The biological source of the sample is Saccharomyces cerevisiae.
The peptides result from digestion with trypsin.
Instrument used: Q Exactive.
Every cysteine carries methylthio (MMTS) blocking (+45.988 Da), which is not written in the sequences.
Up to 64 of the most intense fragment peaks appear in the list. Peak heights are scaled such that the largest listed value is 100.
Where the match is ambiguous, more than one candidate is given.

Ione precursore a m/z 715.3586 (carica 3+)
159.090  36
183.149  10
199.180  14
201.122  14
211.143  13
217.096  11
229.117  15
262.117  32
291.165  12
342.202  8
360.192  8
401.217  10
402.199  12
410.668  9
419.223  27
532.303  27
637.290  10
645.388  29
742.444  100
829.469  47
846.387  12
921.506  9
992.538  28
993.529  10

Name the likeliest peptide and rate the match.
FNFDLLDWTYSPIIQSGK (high)

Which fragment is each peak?
y3 +SGK = 291.165 | y4 +Q = 419.223 | y5 +I = 532.303 | y6 +I = 645.388 | y7 +P = 742.444 | y8 +S = 829.469 | y9 +Y = 992.538 | b2 +FN = 262.117 | b5 +FDL = 637.290 | y4-18 = 401.217 | y4-17 = 402.199 | internal-PI-28 = 183.149 | internal-DL-28 = 201.122 | internal-PI = 211.143 | internal-DL = 229.117 | internal-DLL = 342.202 | immonium W = 159.090